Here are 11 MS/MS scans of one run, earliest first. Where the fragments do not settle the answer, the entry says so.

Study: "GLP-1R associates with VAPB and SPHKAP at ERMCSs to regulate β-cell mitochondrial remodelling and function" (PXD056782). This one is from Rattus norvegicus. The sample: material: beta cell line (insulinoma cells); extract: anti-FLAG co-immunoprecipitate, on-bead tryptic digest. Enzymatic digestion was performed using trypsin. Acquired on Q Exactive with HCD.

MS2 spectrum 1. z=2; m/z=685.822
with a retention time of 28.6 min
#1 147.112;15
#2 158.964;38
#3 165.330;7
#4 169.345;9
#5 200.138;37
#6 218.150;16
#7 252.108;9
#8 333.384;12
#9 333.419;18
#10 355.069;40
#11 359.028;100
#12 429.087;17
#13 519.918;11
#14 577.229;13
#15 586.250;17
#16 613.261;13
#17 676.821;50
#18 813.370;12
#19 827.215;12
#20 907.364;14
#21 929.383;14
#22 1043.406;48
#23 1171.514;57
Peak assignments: 147.112: y1 +K | 218.150: y2 +A | 813.370: y7 | 1043.406: y9 +DD | 1171.514: y10 +K | 586.250: y10++ | 200.138: b2 +AK | 676.821: precursor-H2O++
Candidate sequences:
1. AKKDDTDDEIAK, carrying a sodium ion in place of a proton (+21.982 Da) at an undetermined site (0.40)
2. other (0.60)

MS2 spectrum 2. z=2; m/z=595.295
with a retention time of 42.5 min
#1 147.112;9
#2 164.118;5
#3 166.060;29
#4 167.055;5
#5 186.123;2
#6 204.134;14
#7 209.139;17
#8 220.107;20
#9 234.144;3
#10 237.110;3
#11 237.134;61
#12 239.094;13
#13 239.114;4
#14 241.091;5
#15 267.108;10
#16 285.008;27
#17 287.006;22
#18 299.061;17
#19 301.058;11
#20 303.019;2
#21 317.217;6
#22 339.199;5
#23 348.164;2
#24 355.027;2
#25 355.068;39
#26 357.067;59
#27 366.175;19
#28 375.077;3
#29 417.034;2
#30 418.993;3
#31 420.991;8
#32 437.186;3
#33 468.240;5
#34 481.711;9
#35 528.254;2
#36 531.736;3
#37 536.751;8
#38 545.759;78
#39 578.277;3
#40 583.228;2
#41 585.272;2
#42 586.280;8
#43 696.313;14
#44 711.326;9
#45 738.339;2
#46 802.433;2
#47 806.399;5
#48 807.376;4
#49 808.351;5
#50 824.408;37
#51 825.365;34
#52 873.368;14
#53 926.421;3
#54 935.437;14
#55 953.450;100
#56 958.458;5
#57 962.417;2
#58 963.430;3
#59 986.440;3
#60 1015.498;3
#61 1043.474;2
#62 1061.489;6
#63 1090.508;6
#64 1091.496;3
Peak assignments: 147.112: y1 +K | 204.134: y2 +G | 317.217: y3 +I | 468.240: y4 +E[+21.9819] | 711.326: y6 +NE | 824.408: y7 +L | 953.450: y8 +E | 1090.508: y9 +H | 545.759: y9++ | 237.134: b2 +VH | 366.175: b3 +E | 873.368: b7 | 437.186: b7++ | 1043.474: b9 +IG | 186.123: y2-H2O | 806.399: y7-H2O | 807.376: y7-NH3 | 935.437: y8-H2O | 536.751: y9-H2O++ | 348.164: b3-H2O | 209.139: a2 | 239.114: int. HE-CO | 267.108: int. HE
Candidate sequences:
1. VHELNEEIGK and a sodium ion in place of a proton (+21.982 Da), position not fixed by the fragments (0.90)

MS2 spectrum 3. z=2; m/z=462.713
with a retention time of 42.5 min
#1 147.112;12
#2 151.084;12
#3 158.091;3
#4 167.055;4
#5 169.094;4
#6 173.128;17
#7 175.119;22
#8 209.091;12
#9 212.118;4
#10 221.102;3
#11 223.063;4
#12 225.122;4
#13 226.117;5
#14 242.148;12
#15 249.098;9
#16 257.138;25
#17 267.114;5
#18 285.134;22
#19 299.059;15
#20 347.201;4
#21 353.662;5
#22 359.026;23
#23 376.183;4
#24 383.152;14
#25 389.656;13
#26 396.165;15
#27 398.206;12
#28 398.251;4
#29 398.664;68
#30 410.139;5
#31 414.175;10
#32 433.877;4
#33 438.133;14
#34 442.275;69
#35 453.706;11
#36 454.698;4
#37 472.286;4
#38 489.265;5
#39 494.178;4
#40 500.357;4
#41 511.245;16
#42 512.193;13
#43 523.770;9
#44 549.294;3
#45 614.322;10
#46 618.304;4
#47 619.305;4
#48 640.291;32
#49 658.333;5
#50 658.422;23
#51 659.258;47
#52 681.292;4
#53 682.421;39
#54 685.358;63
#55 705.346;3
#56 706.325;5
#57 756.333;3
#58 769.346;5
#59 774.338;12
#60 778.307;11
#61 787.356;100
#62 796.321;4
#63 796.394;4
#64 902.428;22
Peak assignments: 147.112: y1 +K | 376.183: y4 +GGD | 489.265: y5 +L | 640.291: y6 +E[+21.9819] | 787.356: y7 +F | 285.134: b2 +HF | 778.307: b7 | 389.656: b7++ | 769.346: y7-H2O | 257.138: a2 | 453.706: precursor-H2O++
Candidate sequences:
1. HFELGGDK with a sodium ion in place of a proton (+21.982 Da); the site is not settled (0.90)

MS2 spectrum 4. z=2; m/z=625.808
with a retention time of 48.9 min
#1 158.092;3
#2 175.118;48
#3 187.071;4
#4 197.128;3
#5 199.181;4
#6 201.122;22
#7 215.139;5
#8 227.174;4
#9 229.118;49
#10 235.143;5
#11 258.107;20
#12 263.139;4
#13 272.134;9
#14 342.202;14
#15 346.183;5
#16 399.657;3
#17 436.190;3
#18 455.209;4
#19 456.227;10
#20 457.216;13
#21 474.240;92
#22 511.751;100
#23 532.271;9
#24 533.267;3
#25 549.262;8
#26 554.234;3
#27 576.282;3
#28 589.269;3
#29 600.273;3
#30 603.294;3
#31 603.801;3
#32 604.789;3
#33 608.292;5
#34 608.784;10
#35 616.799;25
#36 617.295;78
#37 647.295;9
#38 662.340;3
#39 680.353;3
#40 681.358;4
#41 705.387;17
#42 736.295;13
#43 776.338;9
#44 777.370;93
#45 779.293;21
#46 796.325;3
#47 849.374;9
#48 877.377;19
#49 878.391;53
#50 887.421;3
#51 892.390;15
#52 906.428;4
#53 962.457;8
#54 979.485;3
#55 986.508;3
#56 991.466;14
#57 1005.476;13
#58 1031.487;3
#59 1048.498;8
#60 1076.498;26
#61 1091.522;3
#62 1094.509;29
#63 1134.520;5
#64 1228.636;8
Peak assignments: no assignments
Candidate sequences: not identified

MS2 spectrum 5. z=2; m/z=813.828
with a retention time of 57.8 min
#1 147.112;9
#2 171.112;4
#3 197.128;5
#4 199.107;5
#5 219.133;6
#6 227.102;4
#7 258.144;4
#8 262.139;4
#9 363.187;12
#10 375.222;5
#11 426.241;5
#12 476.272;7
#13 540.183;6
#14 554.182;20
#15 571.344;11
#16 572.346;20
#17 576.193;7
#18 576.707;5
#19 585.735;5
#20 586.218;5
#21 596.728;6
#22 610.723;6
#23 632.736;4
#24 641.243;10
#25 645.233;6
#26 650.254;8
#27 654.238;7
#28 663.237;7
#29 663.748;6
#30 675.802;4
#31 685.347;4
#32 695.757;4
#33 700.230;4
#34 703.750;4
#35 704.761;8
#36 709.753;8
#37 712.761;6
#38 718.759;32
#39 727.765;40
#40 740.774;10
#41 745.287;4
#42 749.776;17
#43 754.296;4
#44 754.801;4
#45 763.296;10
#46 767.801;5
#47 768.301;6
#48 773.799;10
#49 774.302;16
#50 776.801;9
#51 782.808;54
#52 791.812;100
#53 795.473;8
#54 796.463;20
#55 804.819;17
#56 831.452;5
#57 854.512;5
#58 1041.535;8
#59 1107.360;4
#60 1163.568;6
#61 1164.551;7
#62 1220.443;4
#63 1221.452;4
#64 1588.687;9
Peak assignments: 147.112: y1 +K | 363.187: y3 +SE | 476.272: y4 +I | 585.735: y10++ | 650.254: y11++ +E | 763.296: y13++ +PE | 199.107: b2 +TP | 258.144: y2-H2O | 754.296: y13-H2O++ | 171.112: a2 | 804.819: precursor-H2O++ | 754.801: y13-H2O++ iso1
Candidate sequences:
1. TPEEGGYSYEISEK with a calcium ion in place of two protons (+37.947 Da) (unlocalised) (0.40)
2. other (0.60)

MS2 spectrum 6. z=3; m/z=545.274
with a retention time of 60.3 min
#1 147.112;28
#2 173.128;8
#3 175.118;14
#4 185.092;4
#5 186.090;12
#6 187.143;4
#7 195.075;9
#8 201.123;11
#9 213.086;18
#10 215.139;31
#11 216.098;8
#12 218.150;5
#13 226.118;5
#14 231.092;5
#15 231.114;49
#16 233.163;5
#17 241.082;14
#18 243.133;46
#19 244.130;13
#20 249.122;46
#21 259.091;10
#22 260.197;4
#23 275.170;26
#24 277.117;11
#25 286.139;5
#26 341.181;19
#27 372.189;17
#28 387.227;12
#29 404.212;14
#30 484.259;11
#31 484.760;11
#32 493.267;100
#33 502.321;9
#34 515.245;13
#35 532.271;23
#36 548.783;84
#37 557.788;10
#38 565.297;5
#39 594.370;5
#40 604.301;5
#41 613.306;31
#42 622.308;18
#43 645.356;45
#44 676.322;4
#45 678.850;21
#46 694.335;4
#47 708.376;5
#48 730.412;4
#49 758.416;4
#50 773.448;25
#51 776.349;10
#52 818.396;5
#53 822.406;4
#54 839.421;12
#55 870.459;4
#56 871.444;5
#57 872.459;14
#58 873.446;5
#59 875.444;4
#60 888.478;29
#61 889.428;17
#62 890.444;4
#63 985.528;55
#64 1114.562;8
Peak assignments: 147.112: y1 +K | 218.150: y2 +A | 275.170: y3 +G | 404.212: y4 +E | 532.271: y5 +Q | 645.356: y6 +L | 773.448: y7 +K | 387.227: y7++ | 888.478: y8 +D | 985.528: y9 +P | 493.267: y9++ | 1114.562: y10 +E | 557.788: y10++ | 622.308: y11++ +E | 678.850: y12++ +L | 277.117: b2 +EF | 201.123: y2-NH3 | 515.245: y5-NH3 | 870.459: y8-H2O | 871.444: y8-NH3 | 484.259: y9-H2O++ | 548.783: y10-H2O++ | 613.306: y11-H2O++ | 372.189: b3-H2O | 249.122: a2 | 185.092: int. PD-CO | 213.086: int. PD | 215.139: int. LE-CO | 241.082: int. EE-H2O | 243.133: int. LE | 244.130: int. DK | 259.091: int. EE | 341.181: int. PDK | 484.760: y9-H2O++ iso1
Candidate sequences:
1. EFLEEPDKLQEGAK selected as M+1 (0.99)

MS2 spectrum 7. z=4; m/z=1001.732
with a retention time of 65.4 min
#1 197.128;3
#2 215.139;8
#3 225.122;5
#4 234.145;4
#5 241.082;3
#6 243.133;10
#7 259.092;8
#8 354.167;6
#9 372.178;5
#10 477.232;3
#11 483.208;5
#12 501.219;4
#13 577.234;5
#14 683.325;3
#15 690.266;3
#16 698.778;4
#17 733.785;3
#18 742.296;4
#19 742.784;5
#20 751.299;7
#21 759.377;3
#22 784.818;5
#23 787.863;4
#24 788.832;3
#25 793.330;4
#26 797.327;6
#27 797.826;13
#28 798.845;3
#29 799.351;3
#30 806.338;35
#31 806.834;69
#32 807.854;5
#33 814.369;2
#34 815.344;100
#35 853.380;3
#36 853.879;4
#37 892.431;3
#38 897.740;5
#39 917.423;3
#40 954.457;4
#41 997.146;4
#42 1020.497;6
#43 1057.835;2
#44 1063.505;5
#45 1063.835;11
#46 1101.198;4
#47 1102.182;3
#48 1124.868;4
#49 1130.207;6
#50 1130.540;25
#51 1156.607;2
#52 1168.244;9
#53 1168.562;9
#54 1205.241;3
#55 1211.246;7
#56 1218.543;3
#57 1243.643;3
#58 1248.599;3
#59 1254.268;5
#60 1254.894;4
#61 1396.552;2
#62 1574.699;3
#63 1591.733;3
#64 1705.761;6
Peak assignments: 892.431: y8 | 1705.761: y15 | 853.380: y15++ | 917.423: y16++ +K | 1020.497: y29+++ | 1063.505: y30+++ +E | 1101.198: y31+++ +L | 1130.207: y32+++ +S | 243.133: b2 +EL | 372.178: b3 +E | 501.219: b4 +E | 225.122: b2-H2O | 354.167: b3-H2O | 483.208: b4-H2O | 683.325: b6-H2O | 215.139: a2 | 853.879: y15++ iso1 | 1063.835: y30+++ iso1 | 1130.540: y32+++ iso1
Candidate sequences:
1. ELEELSLEAQGIGADRDAATVKPTENNEEESASKQDK selected as M+2 (0.85)
2. other (0.15)

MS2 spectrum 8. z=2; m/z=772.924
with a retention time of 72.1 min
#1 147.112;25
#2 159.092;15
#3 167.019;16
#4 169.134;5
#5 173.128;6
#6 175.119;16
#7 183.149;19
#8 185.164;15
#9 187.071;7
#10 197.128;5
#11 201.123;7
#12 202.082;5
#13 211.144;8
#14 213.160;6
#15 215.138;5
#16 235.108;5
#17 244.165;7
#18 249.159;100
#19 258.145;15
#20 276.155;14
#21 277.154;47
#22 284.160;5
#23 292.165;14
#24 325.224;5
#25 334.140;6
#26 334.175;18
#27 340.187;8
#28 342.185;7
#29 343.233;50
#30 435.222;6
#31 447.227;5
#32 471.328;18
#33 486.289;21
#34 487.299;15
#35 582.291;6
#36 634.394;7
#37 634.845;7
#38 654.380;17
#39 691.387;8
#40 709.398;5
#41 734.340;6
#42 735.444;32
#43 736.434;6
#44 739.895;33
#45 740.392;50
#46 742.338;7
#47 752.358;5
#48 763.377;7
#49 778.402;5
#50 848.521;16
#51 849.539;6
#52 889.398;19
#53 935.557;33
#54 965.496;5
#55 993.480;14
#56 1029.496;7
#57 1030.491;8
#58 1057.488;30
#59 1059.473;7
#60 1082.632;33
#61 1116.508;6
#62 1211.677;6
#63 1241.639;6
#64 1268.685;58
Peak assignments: 147.112: y1 +K | 343.233: y3 +PV | 471.328: y4 +K | 634.394: y5 +Y | 735.444: y6 +T | 848.521: y7 +I | 935.557: y8 +S | 1082.632: y9 +F | 1211.677: y10 +E | 1268.685: y11 +G | 634.845: y11++ | 691.387: y12++ +L | 277.154: b2 +YL | 334.175: b3 +G | 325.224: y3-H2O | 249.159: a2 | 169.134: int. PV-CO | 173.128: int. SI-CO | 187.071: int. GE | 197.128: int. PV | 201.123: int. SI | 215.138: int. IT | 235.108: int. FS | 292.165: int. YK | 334.140: int. GEF
Candidate sequences:
1. YLGEFSITYKPVK (0.99)

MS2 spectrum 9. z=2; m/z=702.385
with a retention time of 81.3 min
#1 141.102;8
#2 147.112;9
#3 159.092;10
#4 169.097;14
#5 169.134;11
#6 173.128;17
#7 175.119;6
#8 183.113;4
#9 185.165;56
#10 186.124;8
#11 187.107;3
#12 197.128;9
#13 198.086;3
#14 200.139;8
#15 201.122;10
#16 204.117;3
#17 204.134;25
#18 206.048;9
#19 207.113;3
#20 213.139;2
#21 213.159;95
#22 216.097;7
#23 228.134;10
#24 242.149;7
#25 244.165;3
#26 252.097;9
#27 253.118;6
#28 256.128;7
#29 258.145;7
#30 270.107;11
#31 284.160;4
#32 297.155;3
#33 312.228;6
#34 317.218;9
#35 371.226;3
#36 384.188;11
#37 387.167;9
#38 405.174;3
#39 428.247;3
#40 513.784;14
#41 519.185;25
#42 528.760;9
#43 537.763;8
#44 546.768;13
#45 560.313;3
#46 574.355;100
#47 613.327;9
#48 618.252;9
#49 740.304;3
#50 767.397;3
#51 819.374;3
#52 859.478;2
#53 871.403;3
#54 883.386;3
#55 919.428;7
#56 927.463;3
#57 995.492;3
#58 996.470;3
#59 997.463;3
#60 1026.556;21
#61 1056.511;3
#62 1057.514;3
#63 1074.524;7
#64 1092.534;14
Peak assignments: 147.112: y1 +K | 204.134: y2 +G | 317.218: y3 +I | 574.355: y6 +GSL | 1092.534: y11 | 546.768: y11++ | 213.159: b2 +LV | 312.228: b3 +V | 186.124: y2-H2O | 187.107: y2-NH3 | 1074.524: y11-H2O | 537.763: y11-H2O++ | 185.165: a2 | 141.102: int. PA-CO | 169.097: int. PA | 169.134: int. VP-CO | 173.128: int. SL-CO | 183.113: int. SL-H2O | 197.128: int. VP | 198.086: int. SQ-H2O | 201.122: int. SL | 216.097: int. SQ | 256.128: int. PAS | 258.145: int. GSL | 371.226: int. GSLI | 384.188: int. PASQ | 519.185: int. PASQC[+31.9898]
Candidate sequences:
1. LVVPASQC[+31.9898]GSLIGK (0.85)
2. other (0.15)

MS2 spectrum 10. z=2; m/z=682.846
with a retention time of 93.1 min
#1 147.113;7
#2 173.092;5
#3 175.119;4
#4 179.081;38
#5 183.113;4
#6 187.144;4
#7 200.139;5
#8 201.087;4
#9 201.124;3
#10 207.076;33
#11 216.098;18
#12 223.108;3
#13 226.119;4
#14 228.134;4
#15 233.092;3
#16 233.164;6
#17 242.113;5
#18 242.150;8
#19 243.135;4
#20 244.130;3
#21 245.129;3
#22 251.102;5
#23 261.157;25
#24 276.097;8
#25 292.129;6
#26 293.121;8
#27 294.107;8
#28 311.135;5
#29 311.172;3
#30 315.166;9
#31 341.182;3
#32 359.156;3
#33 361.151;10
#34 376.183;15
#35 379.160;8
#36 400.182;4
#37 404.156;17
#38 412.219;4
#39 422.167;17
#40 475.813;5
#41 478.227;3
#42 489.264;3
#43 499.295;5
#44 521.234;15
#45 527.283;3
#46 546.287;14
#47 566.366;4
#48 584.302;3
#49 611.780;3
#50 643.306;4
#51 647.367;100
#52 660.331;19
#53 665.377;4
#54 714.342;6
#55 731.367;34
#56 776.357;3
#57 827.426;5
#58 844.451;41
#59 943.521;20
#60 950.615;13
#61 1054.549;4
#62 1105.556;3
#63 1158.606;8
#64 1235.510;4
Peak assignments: 147.113: y1 +K | 261.157: y2 +N | 376.183: y3 +D | 489.264: y4 +L | 546.287: y5 +G | 660.331: y6 +N | 731.367: y7 +A | 844.451: y8 +L | 943.521: y9 +V | 1158.606: y11 +SQ | 207.076: b1 +[+43.0058]-Y | 294.107: b2 +S | 422.167: b3 +Q | 521.234: b4 +V | 244.130: y2-NH3 | 359.156: y3-NH3 | 643.306: y6-NH3 | 714.342: y7-NH3 | 827.426: y8-NH3 | 1054.549: y10-NH3 | 527.283: y10-H2O++ | 276.097: b2-H2O | 404.156: b3-H2O | 179.081: a1 | 200.139: int. QV-CO | 216.098: int. SQ | 228.134: int. QV | 315.166: int. SQV | 400.182: int. NGLD
Candidate sequences:
1. [+43.0058]-YSQVLANGLDNK (0.90)

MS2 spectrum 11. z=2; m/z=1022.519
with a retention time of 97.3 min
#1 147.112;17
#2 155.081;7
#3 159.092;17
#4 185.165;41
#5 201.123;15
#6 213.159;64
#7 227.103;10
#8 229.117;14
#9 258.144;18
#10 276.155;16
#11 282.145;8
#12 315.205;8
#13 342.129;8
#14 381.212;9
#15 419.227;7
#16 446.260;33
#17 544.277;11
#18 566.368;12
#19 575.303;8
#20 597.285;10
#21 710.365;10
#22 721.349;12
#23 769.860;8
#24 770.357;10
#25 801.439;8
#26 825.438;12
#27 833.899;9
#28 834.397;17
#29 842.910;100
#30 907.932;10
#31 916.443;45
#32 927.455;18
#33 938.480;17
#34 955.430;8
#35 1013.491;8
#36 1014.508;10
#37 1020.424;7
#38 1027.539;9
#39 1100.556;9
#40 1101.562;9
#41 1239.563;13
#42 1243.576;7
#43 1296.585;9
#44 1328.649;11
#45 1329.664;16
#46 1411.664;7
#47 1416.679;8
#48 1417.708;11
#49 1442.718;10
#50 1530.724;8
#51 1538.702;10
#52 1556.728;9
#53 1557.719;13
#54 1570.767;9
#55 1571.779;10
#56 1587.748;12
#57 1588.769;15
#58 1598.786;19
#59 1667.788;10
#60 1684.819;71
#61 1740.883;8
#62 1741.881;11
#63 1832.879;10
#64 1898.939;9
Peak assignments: 147.112: y1 +K | 276.155: y2 +E | 446.260: y4 +GL | 597.285: y5 +E[+21.9819] | 710.365: y6 +L | 1100.556: y9 +YNI | 1329.664: y11 +TQ | 1530.724: y13 +NS | 1587.748: y14 +G | 1684.819: y15 +P | 842.910: y15++ | 916.443: y16++ +F | 213.159: b2 +VL | 1598.786: b14 | 258.144: y2-H2O | 1667.788: y15-NH3 | 833.899: y15-H2O++ | 834.397: y15-NH3++ | 907.932: y16-NH3++ | 927.455: b9-NH3 | 185.165: a2 | 155.081: int. PG | 1101.562: y9 iso1
Candidate sequences:
1. VLFPGNSTQYNILEGLEK with a sodium ion in place of a proton (+21.982 Da); the site is not settled (0.90)